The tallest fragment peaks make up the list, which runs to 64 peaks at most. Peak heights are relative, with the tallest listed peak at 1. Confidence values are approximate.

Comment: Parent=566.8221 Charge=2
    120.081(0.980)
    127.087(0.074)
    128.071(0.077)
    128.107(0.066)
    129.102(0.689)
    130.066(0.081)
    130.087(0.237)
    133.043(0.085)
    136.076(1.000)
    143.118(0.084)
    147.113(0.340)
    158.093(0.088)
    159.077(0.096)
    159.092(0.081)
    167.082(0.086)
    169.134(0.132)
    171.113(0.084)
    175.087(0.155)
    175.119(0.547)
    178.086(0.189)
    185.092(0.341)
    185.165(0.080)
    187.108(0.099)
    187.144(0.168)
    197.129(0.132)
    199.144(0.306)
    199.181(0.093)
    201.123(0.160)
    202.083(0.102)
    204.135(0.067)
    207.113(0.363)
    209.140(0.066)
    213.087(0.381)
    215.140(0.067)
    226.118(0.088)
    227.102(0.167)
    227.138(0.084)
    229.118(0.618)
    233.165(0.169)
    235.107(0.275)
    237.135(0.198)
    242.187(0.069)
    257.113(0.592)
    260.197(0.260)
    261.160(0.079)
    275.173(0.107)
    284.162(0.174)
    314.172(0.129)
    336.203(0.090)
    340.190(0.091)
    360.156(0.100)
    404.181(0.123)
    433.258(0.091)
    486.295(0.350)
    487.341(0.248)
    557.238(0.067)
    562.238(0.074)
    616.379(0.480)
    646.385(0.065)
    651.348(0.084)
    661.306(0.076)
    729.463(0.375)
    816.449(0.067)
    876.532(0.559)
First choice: [Delta:H(2)C(2)]-TEFIEALKR (likely, 75%)
Matched peaks:
175.119 y1
487.341 y4
616.379 y5
729.463 y6
876.532 y7
128.071 b1
257.113 b2
404.181 b3
158.093 y1-NH3
229.118 a2
314.172 internal IEA
120.081 F immonium

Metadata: Species of origin: Treponema denticola ATCC 35405. Sample conditions: strain: ATCC 35405. The proteins had been digested by trypsin. Instrument: Q Exactive, HCD.